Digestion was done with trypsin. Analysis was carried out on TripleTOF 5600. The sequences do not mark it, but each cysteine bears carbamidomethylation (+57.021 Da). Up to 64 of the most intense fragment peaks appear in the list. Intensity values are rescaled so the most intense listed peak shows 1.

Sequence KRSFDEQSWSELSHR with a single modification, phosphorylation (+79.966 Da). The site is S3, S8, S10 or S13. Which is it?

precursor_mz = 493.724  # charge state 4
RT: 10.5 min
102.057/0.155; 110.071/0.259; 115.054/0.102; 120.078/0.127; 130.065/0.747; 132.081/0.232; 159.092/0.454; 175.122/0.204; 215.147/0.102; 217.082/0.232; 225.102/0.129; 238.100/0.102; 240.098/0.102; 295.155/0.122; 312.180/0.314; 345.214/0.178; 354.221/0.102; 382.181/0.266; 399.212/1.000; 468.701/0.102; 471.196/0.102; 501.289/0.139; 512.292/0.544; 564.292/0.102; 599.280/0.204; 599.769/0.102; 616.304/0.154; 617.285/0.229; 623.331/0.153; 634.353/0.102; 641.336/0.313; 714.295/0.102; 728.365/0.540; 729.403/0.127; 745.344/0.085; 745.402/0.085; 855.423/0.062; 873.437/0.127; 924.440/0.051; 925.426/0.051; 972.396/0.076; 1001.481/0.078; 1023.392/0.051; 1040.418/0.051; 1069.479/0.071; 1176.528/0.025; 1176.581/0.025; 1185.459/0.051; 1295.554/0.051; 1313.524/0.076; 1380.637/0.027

Answer: S3 (KRS(+79.97)FDEQSWSELSHR). S3, not S8, is consistent with b4 at 599.280, b5 at 714.295 and y8 at 1001.481. b4 at 599.280, b5 at 714.295 and y6 at 728.365 will fit S3 but will not fit S10. The signal assigned to y3 at 399.212, y4 at 512.292 and y6 at 728.365 is compatible with S3 and not with S13.

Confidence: 0.99
Fragment ions: immonium H 110.071, immonium F 120.078, immonium W 159.092, y1 175.122, internal SE 217.082, y2-NH3 295.155, y2 312.180, b3-H3PO4 354.221, y3-NH3 382.181, y3 399.212, b4-H3PO4 501.289, y4 512.292, b4 599.280, b10-H3PO4^2+ 617.285, y5-H2O 623.331, y5 641.336, b5 714.295, y6 728.365, b7-H3PO4 873.437, y8 1001.481, b8-H2O 1040.418, b10-H2O 1313.524